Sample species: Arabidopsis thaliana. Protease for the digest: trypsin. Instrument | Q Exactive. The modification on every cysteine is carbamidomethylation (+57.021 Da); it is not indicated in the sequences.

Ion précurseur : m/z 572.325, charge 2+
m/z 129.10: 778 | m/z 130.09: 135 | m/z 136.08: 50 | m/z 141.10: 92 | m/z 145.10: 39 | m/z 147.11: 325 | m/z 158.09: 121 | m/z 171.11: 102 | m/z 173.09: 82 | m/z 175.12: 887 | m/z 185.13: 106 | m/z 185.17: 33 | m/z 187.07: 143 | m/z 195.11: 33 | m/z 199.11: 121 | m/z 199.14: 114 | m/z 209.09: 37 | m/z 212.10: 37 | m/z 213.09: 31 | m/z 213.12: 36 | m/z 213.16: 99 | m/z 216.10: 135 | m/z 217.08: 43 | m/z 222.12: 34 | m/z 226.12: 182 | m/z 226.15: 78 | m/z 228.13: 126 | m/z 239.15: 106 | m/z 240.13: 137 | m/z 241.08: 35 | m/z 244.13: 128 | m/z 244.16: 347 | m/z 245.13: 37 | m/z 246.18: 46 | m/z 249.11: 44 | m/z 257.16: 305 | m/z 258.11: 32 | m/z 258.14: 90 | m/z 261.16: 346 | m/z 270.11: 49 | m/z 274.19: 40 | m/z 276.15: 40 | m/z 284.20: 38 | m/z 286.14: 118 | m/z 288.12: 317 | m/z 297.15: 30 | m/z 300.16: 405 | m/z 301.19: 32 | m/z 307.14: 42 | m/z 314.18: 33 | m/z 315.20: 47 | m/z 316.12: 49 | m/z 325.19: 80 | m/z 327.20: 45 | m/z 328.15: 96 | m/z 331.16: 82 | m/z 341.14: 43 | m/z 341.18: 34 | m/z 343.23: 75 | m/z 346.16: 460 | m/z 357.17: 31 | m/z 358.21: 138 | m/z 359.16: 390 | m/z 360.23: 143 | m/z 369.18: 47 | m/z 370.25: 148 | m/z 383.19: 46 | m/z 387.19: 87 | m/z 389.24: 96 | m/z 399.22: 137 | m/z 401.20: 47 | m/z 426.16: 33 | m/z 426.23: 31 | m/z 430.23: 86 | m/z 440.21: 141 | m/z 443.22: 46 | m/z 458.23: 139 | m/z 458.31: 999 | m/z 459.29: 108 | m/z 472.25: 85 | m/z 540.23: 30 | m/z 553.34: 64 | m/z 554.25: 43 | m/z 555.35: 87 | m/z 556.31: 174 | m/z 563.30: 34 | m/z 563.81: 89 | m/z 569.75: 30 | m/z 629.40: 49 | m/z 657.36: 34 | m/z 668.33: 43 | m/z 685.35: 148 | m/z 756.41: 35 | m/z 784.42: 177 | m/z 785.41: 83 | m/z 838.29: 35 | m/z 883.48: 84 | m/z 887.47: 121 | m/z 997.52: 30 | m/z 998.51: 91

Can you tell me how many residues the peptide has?
10 residues in total.

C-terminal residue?
Lysine (K)

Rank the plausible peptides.
KQEEGIVVNK
How sure: 0.99
Alternatives: none in contention

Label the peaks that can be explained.
y1-H2O = 129.10, y1-NH3 = 130.09, y1 = 147.11, b2-H2O = 239.15, b2-NH3 = 240.13, y2-NH3 = 244.13, b2 = 257.16, y2 = 261.16, EGI internal = 300.16, y6²⁺ = 315.20, EEG internal = 316.12, a3 = 358.21, y3 = 360.23, b3-NH3 = 369.18, EGIV internal = 399.22, y4 = 459.29, b5-H2O = 554.25, y5-NH3 = 555.35, precursor-NH3²⁺ = 563.81, y6 = 629.40, a6 = 657.36, b6-NH3 = 668.33, b6 = 685.35, b7 = 784.42, b8 = 883.48, y8 = 887.47, b9 = 997.52, y9-NH3 = 998.51

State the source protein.
Ferredoxin--NADP reductase, leaf isozyme 1, chloroplastic (LFNR1, Q9FKW6), residues 68 to 77 (not unique: other genes encoding it, 2).

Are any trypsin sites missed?
Yes, 1: after K1.

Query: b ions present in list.
b2, b6, b7, b8 and b9.

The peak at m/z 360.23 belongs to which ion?
It is y3 at m/z 360.23: the last 3 residues (VNK), charge 1+.